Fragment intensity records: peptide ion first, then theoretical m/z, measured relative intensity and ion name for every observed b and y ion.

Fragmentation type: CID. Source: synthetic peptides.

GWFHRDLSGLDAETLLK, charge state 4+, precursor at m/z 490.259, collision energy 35
147.113 40 y1+
187.144 47 y3++
237.668 45 y4++
244.108 160 b2+
260.197 130 y2+
264.621 1 b4++
267.126 19 b6+++
302.189 47 y5++
337.708 87 y6++
373.281 130 y3+
390.533 69 b10+++
391.176 135 b3+
395.221 273 y7++
400.185 103 b6++
428.876 285 b11+++
451.763 36 y8++
452.555 262 b12+++
456.727 50 b7++
474.329 530 y4+
477.600 53 y13+++
480.274 422 y9++
495.569 17 b13+++
500.243 58 b8++
523.790 129 y10++
528.754 201 b9++
529.251 273 b14+++
566.946 110 b15+++
572.309 72 y15+++
580.332 20 y11++
585.296 819 b10++
603.371 300 y5+
604.641 251 b16+++
634.335 175 y16+++
642.810 999 b11++
674.408 113 y6+
678.328 376 b12++
684.336 37 b5+
742.849 108 b13++
784.426 73 y14++
789.435 42 y7+
793.373 54 b14++
799.363 3 b6+
849.915 56 b15++
902.519 2 y8+
906.457 5 b16++
912.448 2 b7+
959.541 1 y9+
999.480 3 b8+

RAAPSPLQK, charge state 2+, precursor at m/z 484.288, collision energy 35
147.113 139 y1+
228.146 51 b2+
242.137 27 b5++
243.158 10 y4++
275.171 157 y2+
290.664 173 b6++
299.183 96 b3+
335.200 17 y6++
347.206 127 b7++
388.255 63 y3+
396.235 41 b4+
406.237 30 y8++
411.235 44 b8++
485.308 7 y4+
572.340 25 y5+
580.320 40 b6+
669.393 73 y6+
693.404 999 b7+
740.430 28 y7+
811.467 50 y8+
821.463 730 b8+

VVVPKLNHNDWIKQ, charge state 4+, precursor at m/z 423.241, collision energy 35
138.089 1 y2++
147.076 7 y1+
194.631 2 y3++
199.144 62 b2+
262.184 1 b5++
275.171 7 y2+
287.671 2 y4++
298.213 6 b3+
318.726 1 b6++
334.535 3 b9+++
345.184 4 y5++
372.877 29 b10+++
388.255 17 y3+
389.868 11 y9+++
395.265 3 b4+
402.206 8 y6++
432.567 12 y10+++
434.903 6 b11+++
444.277 4 b8++
464.918 130 y11+++
470.735 1 y7++
472.598 1 b12+++
497.940 999 y12+++
501.298 2 b9++
523.360 1 b5+
527.757 2 y8++
530.963 231 y13+++
558.812 11 b10++
574.335 18 y4+
584.299 6 y9++
636.444 1 b6+
648.346 8 y10++
651.851 7 b11++
689.362 9 y5+
696.873 55 y11++
708.393 9 b12++
746.407 1 y12++
750.487 1 b7+
803.405 2 y6+
887.546 1 b8+
1054.506 1 y8+

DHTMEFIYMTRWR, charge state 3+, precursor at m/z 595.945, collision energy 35
175.119 8 y1+
181.103 1 y2++
243.094 15 b4++
253.093 207 b2+
259.153 2 y3++
309.677 4 y4++
354.141 29 b3+
361.198 9 y2+
381.150 3 b6++
456.729 15 y6++
485.181 4 b4+
513.271 17 y7++
517.299 7 y3+
519.224 4 b8++
584.744 724 b9++
586.805 165 y8++
614.224 11 b5+
618.347 6 y4+
635.268 2 b10++
651.327 73 y9++
713.318 6 b11++
716.847 395 y10++
749.388 8 y5+
761.292 7 b6+
767.371 999 y11++
806.358 12 b12++
835.900 3 y12++
874.376 9 b7+
912.451 2 y6+
1025.535 1 y7+
1037.440 3 b8+
1168.480 1 b9+
1269.528 1 b10+
1301.646 1 y9+
1425.629 1 b11+

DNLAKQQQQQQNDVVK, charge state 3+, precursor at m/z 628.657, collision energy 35
230.077 146 b2+
246.181 29 y2+
271.650 1 b5++
335.680 1 b6++
343.161 127 b3+
345.250 17 y3+
351.693 13 y6++
399.709 21 b7++
414.198 81 b4+
415.722 23 y7++
460.277 26 y4+
463.738 45 b8++
479.751 50 y8++
527.767 116 b9++
542.293 17 b5+
543.781 51 y9++
574.320 98 y5+
591.797 123 b10++
607.810 50 y10++
655.826 49 b11++
670.352 24 b6+
671.839 96 y11++
702.378 162 y6+
712.847 38 b12++
735.887 383 y12++
770.361 35 b13++
771.405 999 y13++
798.410 63 b7+
819.895 119 b14++
827.947 465 y14++
830.437 157 y7+
869.429 178 b15++
884.969 4 y15++
926.469 54 b8+
958.495 100 y8+
1054.528 19 b9+
1086.554 11 y9+
1182.586 4 b10+
1214.612 1 y10+
1310.645 1 b11+

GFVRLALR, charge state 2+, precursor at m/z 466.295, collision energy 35
175.119 590 y1+
205.097 152 b2+
287.179 16 b5++
288.203 118 y2+
304.166 66 b3+
314.716 70 y5++
322.698 28 b6++
359.240 240 y3+
364.250 130 y6++
379.240 19 b7++
437.785 248 y7++
460.267 245 b4+
472.324 389 y4+
573.351 65 b5+
628.425 35 y5+
644.388 363 b6+
727.494 14 y6+
757.472 999 b7+
874.562 2 y7+

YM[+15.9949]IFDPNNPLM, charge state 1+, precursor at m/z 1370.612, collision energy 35
424.190 40 b3+
474.238 51 y4+
571.258 118 b4+
588.281 65 y5+
685.334 910 y6+
686.285 302 b5+
783.338 73 b6+
800.361 540 y7+
897.381 120 b7+
947.429 481 y8+
1011.424 999 b8+
1060.513 103 y9+
1108.477 132 b9+
1221.561 739 b10+

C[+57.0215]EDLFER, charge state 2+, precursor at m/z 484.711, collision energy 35
175.119 90 y1+
282.661 3 y4++
290.081 253 b2+
304.162 182 y2+
340.174 7 y5++
404.695 3 y6++
405.107 263 b3+
451.230 552 y3+
518.192 86 b4+
564.314 236 y4+
665.260 40 b5+
679.341 999 y5+
794.303 36 b6+
808.384 56 y6+